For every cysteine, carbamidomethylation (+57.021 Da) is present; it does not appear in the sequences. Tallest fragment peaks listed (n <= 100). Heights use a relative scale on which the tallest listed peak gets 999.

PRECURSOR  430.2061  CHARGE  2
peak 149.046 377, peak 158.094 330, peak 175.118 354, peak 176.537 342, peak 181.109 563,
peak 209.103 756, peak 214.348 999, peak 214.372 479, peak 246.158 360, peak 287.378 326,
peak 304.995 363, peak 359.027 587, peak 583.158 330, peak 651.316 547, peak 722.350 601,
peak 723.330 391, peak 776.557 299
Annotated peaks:
158.094: y1-NH3
175.118: y1
181.109: a2
209.103: b2
246.158: y2
651.316: y5
722.350: y6
ID: HAFEEAR (confidence 98%)
Modified residues: none
Chemical formula: C37H54N12O12
Theoretical neutral mass: 858.3984 Da
Matched intensity: 44%
Backbone bonds with an ion: 4 of 6
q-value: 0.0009
Precursor neutral mass: 858.398 Da

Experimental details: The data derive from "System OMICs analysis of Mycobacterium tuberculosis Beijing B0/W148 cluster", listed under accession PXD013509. Species of origin: Mycobacterium tuberculosis. Cells grown statically in Middlebrook 7H9 with OADC, bead-beating lysis, SDS/DTT, 1D SDS-PAGE, in-gel trypsin digestion (fractionated or total load), C18 cleanup; nano-LC C18 with Q Exactive HF, data-dependent top-25 HCD. Recorded for this sample: material: cells; medium: Middlebrook 7H9 with OADC; extract: whole-cell lysate, in-gel trypsin digest. The protease used was trypsin.